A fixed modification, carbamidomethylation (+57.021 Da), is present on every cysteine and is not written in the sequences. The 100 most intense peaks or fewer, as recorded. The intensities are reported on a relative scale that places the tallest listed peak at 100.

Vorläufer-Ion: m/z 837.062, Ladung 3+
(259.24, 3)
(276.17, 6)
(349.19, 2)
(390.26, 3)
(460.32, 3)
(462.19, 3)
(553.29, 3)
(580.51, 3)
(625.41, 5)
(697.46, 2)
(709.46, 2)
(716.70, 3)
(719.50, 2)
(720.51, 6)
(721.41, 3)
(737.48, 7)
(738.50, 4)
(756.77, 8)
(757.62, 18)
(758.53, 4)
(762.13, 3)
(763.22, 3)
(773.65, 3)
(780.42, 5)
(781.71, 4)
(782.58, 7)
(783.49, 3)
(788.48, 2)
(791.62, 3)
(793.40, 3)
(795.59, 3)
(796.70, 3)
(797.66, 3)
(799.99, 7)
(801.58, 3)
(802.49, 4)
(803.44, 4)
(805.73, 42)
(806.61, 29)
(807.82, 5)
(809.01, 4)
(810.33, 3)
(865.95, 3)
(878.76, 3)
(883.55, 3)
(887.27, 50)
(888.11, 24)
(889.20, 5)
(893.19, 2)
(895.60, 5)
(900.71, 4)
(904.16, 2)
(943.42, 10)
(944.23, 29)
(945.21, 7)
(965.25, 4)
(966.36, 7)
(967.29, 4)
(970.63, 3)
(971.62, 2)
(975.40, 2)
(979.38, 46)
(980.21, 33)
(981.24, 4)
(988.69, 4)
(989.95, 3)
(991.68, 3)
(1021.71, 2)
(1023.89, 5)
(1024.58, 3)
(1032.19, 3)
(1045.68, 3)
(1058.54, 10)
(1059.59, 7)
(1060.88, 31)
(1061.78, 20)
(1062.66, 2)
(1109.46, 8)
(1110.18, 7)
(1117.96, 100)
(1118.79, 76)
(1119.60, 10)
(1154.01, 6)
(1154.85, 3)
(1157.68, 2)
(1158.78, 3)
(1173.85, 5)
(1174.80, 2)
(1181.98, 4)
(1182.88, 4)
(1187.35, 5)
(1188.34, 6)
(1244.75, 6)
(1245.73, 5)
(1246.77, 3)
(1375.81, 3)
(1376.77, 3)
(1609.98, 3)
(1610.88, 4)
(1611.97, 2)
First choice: FQNYALYPHMSVYDNMAFGLK
How sure: 99%
Mods: none; Share of listed intensity explained: 42%; Bond coverage: 13 of 20; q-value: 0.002; Peptide ends: one end was not made by the enzyme; Stretches of unproven order: F1-Q2, N15-K21
What each peak is: y19++ 1117.96; y15++ 887.27; y17++ 979.38; y14++ 805.73; y18++ 1060.88; y16++ 943.42; y9 1058.54; y13++ 756.77; y9 13C 1059.59; b6 737.48; y11 1244.75; b2 276.17; y11 13C 1245.73; y7 780.42; y8 895.60; b6 13C 738.50; b4 553.29; y14 1609.98; y12 1375.81; y12 13C 1376.77; b3 390.26; y10 1157.68

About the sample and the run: Recorded for this sample: organism: Mus musculus gut microbiota; material: stool; treatment: 15N-labelled diet; mixture: labelled sample plus unlabelled day 0 reference. Protein cleavage by trypsin. Fragmentation by CID; spectra measured on LTQ Orbitrap Elite. MS2 resolution: low (0.5 m/z tolerance).